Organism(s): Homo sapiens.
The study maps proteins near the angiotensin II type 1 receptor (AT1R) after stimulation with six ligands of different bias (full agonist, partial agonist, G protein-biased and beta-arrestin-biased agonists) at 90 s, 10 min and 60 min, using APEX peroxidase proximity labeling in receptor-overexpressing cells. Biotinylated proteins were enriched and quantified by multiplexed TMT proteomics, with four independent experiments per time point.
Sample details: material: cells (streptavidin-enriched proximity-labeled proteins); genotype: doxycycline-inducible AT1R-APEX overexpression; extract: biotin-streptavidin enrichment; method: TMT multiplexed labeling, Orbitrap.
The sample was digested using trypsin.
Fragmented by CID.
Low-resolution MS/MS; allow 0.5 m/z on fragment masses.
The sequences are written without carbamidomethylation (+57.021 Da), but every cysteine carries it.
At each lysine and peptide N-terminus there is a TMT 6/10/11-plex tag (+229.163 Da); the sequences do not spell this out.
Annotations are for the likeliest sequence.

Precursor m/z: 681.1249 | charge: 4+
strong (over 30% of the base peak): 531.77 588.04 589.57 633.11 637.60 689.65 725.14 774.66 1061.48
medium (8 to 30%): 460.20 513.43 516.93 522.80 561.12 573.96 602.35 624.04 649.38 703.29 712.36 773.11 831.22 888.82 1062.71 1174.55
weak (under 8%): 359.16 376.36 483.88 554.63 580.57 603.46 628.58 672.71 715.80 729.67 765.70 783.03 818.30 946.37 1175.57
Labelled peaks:
  376.36 y1
  1061.48 y7
  712.36 b4
  831.22 b12^2
  359.16 y1-NH3
  588.04 b8^2 or y8^2
  774.66 b11^2 or y11^2
  1174.55 y8 or b8
Candidate: FHVVITTFEMILADCPELK (0.90)
Theoretical neutral mass: 2720.4687 Da | Error: +0.7 ppm | Cleavages seen: 3 of 18 | Protein: Chromodomain-helicase-DNA-binding protein 6 (CHD6, Q8TD26) | Taxon: Homo sapiens | Order not shown by the fragments: F1-V4, I5-L12, A13-L18